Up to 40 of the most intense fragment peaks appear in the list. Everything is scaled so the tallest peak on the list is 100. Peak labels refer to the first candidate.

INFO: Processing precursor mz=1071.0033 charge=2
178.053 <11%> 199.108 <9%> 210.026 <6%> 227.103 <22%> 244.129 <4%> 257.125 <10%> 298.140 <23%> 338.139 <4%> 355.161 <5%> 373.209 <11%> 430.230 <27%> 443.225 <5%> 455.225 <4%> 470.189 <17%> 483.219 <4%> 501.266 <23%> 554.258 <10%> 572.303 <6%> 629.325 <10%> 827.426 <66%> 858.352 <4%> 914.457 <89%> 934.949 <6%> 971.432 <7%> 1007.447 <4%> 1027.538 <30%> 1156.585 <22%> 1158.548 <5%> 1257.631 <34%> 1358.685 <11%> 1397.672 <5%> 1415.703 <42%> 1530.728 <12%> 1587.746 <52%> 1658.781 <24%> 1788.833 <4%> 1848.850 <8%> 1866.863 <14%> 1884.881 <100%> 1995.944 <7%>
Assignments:
internal-PT	199.11
internal-PE	227.10
b3	257.13
internal-PEA	298.14
internal-QPE	355.16
y3	373.21
y4	430.23
a5	455.23
internal-PEAGD	470.19
b5	483.22
y5	501.27
b6	554.26
y6	572.30
y7	629.33
y9	827.43
y10	914.46
y11	1027.54
y12	1156.59
y13	1257.63
y14	1358.69
y15	1415.70
y16	1530.73
y17	1587.75
y18	1658.78
y20-H2O	1866.86
y20	1884.88
Peptide call: AGQPEAGDGTTEISPTGAAGPEK - high
Elemental formula: C88H141N25O37
Calculated mass: 2139.9920 Da
Error: +0.0 ppm
Matched intensity: 89%
Cleavages seen: 16 of 22
Species: Mus musculus
Order not fixed by the main ion series: A1-Q3, P4-E5, P15-T16, P21-K23

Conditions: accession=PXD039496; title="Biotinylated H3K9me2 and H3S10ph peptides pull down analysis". The sample comes from Mus musculus. Recorded for this sample: strain: EGFP-SSC cell line; material: spermatogonial stem cell lysate; treatment: H3K9me2 peptide bait; time: 48 h differentiation co-culture; extract: biotin-streptavidin peptide pull-down, on-bead digest. Enzymatic digestion was performed using trypsin. MS instrument: Orbitrap Fusion Lumos. Processing: isotope clusters collapsed and converted to charge 1; other peaks left as measured.